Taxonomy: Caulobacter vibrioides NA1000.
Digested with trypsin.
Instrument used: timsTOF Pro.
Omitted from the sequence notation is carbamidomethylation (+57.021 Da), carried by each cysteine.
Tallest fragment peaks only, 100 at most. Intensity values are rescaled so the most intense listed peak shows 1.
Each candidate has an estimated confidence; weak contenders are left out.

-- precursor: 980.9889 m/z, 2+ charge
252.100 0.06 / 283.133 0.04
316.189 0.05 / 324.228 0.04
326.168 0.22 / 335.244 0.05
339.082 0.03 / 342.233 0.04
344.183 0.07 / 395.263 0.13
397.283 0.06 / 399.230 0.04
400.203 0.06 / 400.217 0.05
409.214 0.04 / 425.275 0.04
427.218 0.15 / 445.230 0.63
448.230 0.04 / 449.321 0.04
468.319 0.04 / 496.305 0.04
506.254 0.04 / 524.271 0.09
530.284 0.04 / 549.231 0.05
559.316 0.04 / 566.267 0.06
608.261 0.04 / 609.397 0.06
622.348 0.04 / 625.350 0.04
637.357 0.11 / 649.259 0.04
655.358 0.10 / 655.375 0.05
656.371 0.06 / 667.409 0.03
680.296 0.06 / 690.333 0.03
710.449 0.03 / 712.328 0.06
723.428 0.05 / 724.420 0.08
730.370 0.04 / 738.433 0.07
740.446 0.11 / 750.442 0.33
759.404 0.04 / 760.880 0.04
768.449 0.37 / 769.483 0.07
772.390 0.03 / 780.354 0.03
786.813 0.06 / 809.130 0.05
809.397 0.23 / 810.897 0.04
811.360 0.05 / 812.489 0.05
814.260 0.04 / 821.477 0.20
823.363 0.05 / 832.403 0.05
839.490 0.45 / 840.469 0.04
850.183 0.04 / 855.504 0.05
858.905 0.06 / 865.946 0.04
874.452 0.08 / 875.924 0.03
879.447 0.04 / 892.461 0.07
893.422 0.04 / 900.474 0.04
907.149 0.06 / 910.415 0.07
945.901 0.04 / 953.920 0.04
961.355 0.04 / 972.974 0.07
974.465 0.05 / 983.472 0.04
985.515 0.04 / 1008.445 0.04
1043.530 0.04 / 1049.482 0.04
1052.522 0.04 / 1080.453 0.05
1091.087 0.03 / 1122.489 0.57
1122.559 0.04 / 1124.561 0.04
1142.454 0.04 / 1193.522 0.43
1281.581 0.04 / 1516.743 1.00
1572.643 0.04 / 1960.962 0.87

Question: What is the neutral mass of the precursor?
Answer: Applying (m/z − 1.00728) × 2 yields 1959.963 Da.

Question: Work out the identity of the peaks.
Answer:
  316.189 a3+
  324.228 int PLL
  326.168 b3-H2O+
  344.183 b3+
  395.263 int PLLA
  425.275 int LTPL
  427.218 b4-H2O+
  445.230 b4+
  524.271 b5-H2O+
  637.357 b6-H2O+
  655.358 b6+
  680.296 y5+
  750.442 b7-H2O+
  768.449 b7+
  809.397 y14++
  821.477 b8-H2O+
  839.490 b8+
  865.946 y15++
  910.415 y7+
  1122.489 y9+
  1193.522 y10+
  1516.743 y13+
  1960.962 prec+

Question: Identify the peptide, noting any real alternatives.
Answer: ETLTPLLAPDVMDNFER [firm, 99%]

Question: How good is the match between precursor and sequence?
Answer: Against the calculated m/z of 980.9879, the error is +1.1 ppm.

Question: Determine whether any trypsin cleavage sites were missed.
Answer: Zero.

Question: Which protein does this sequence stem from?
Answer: Tim44-like domain protein (CCNA_03857, A0A0H3CE89), residues 96 to 112.

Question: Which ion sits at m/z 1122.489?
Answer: At m/z 1122.489 the ion is y9+, which denotes the last 9 residues (PDVMDNFER), charge 1+.